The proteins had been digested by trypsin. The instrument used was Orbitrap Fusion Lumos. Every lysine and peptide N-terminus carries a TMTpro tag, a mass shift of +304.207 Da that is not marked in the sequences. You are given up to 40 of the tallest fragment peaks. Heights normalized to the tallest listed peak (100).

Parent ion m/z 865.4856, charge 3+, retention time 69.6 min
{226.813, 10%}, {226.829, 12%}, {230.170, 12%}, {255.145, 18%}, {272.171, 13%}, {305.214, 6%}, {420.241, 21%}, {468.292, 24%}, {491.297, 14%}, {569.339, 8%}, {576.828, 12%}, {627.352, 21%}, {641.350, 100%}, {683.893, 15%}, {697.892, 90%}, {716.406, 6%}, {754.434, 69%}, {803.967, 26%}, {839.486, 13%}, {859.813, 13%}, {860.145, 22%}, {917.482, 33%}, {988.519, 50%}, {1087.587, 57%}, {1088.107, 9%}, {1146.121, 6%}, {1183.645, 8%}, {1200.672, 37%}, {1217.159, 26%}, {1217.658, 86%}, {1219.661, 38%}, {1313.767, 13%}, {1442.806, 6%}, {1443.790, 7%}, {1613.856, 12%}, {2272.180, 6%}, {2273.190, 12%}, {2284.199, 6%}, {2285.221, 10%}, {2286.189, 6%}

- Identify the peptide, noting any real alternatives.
  1) DKEGNEIIVASNFTPVPR - 99%

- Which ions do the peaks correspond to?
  {"272.171": "y2", "468.292": "y4", "569.339": "y5", "716.406": "y6", "917.482": "y8", "988.519": "y9", "1087.587": "y10", "1200.672": "y11", "1313.767": "y12", "1442.806": "y13", "1613.856": "y15", "1088.107": "y17²⁺", "420.241": "b1", "491.297": "b3²⁺", "576.828": "b5²⁺", "641.350": "b6²⁺", "697.892": "b7²⁺", "754.434": "b8²⁺", "803.967": "b9²⁺", "839.486": "b10²⁺", "255.145": "y2-NH3", "1183.645": "y11-NH3", "859.813": "p-NH3³⁺", "305.214": "whole tag", "860.145": "p-NH3³⁺+i"}

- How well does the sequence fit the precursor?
  The calculated value is m/z 865.4860, and the resulting error is -0.4 ppm.